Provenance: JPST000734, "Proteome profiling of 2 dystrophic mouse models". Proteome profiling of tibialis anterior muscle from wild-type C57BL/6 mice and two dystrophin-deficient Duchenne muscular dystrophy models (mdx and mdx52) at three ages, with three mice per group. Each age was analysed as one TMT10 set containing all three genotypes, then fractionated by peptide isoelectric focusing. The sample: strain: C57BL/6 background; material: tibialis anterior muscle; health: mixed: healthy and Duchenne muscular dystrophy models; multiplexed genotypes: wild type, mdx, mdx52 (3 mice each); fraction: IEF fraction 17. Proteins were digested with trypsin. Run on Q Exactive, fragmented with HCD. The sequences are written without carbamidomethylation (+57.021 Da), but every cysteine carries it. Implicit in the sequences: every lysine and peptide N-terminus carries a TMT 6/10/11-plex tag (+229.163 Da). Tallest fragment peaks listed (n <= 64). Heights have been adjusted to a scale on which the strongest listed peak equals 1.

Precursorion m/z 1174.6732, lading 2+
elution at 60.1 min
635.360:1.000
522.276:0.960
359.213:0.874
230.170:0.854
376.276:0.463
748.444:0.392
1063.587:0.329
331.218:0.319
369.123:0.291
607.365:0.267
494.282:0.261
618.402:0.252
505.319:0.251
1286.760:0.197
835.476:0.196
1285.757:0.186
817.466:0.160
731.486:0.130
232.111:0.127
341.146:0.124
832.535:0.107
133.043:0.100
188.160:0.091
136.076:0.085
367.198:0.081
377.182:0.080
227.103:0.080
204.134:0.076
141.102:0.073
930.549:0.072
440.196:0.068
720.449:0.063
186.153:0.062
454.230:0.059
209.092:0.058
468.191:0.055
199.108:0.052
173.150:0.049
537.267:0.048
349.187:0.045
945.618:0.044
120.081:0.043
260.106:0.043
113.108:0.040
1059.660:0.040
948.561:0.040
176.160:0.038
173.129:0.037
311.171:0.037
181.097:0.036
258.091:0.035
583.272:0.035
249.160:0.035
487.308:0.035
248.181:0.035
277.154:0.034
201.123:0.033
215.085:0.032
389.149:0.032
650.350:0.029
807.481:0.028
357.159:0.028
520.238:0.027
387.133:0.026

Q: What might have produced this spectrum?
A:
  EYLISLDPENLTLLEK (firm)

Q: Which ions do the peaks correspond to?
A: 376.276 is y1 +K, 505.319 is y2 +E, 618.402 is y3 +L, 731.486 is y4 +L, 832.535 is y5 +T, 945.618 is y6 +L, 1059.660 is y7 +N, 1285.757 is y9 +PE, 359.213 is b1 +E, 522.276 is b2 +Y, 635.360 is b3 +L, 748.444 is b4 +I, 835.476 is b5 +S, 948.561 is b6 +L, 1063.587 is b7 +D, 487.308 is y2-18, 817.466 is b5-18, 930.549 is b6-18, 331.218 is a1, 494.282 is a2, 607.365 is a3, 720.449 is a4, 807.481 is a5, 173.129 is internal IS-28, 199.108 is internal PE-28, 201.123 is internal IS, 209.092 is internal PE-18, 227.103 is internal PE, 249.160 is internal YL-28, 277.154 is internal YL, 341.146 is internal PEN, 454.230 is internal PENL, 136.076 is immonium Y, 230.170 is intact tag, 1286.760 is y9 isotope

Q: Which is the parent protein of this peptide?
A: Peroxisomal carnitine O-octanoyltransferase (Crot, Q9DC50), residues 253 to 268.

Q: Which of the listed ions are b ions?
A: b1, b2, b3, b4, b5, b6 and b7.

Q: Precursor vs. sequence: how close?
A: Error +1.1 ppm vs. calculated m/z 1174.6719.

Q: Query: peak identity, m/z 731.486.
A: The peak at m/z 731.486 comes from y4, that is, the last 4 residues (LLEK), charge 1+.